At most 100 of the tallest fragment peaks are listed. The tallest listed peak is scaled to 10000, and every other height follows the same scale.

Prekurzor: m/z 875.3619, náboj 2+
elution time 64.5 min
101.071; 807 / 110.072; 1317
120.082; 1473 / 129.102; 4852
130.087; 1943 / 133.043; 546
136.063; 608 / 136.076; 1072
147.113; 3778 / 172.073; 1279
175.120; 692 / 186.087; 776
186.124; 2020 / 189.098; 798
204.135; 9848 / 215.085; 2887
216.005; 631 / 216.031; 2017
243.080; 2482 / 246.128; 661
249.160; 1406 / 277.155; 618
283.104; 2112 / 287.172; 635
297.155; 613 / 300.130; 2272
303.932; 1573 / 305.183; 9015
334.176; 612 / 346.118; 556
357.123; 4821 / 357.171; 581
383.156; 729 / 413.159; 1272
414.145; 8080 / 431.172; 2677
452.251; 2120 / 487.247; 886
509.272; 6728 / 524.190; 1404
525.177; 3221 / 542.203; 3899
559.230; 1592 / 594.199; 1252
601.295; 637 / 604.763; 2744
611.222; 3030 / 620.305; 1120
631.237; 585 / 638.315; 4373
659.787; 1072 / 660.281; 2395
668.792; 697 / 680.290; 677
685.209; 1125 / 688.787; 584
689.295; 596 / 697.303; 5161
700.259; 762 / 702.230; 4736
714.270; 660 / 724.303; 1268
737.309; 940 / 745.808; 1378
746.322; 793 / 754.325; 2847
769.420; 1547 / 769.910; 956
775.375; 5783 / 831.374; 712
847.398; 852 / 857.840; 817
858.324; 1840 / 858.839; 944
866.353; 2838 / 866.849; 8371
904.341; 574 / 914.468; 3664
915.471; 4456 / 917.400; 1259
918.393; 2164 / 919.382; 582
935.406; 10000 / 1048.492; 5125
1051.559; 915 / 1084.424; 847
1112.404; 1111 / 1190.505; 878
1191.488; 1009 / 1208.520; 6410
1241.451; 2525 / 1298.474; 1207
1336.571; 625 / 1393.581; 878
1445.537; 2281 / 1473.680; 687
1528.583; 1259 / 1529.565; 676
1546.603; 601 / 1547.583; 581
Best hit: C(+39.99)VNGQC(+57.02)IC(+57.02)HEGFTGK
Match probability: 0.75
Explained peaks:
m/z 101.071: immonium Q
m/z 110.072: immonium H
m/z 120.082: immonium F
m/z 129.102: y1-H2O
m/z 130.087: y1-NH3
m/z 133.043: immonium C(cam)
m/z 147.113: y1
m/z 172.073: internal NG
m/z 186.087: internal GQ
m/z 186.124: y2-H2O
m/z 204.135: y2
m/z 215.085: a2
m/z 243.080: b2
m/z 287.172: y3-H2O
m/z 300.130: internal NGQ
m/z 305.183: y3
m/z 346.118: internal GQC(+57.02)
m/z 357.123: b3
m/z 414.145: b4
m/z 452.251: y4
m/z 509.272: y5
m/z 524.190: b5-H2O
m/z 525.177: b5-NH3
m/z 542.203: b5
m/z 604.763: y10^2+
m/z 620.305: y6-H2O
m/z 638.315: y6
m/z 659.787: y11-H2O^2+
m/z 660.281: y11-NH3^2+
m/z 668.792: y11^2+
m/z 685.209: b6-NH3
m/z 688.787: y12-NH3^2+
m/z 697.303: y12^2+
m/z 702.230: b6
m/z 714.270: b12-H2O^2+
m/z 745.808: y13-NH3^2+
m/z 754.325: y13^2+
m/z 775.375: y7
m/z 866.353: parent-H2O^2+
m/z 866.849: parent-NH3^2+
m/z 917.400: y8-H2O
m/z 935.406: y8
m/z 1048.492: y9
m/z 1112.404: b9
m/z 1190.505: y10-H2O
m/z 1191.488: y10-NH3
m/z 1208.520: y10
m/z 1241.451: b10
m/z 1298.474: b11
m/z 1336.571: y11
m/z 1445.537: b12
m/z 1528.583: b13-H2O
m/z 1529.565: b13-NH3
m/z 1546.603: b13

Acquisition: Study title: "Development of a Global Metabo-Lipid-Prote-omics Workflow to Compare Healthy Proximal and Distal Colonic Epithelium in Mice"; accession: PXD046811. Sample organism: Mus musculus. Sample conditions: genotype: wild type; health: healthy. Proteins were subjected to digestion with trypsin. Instrument and fragmentation method: Q Exactive HF-X, HCD.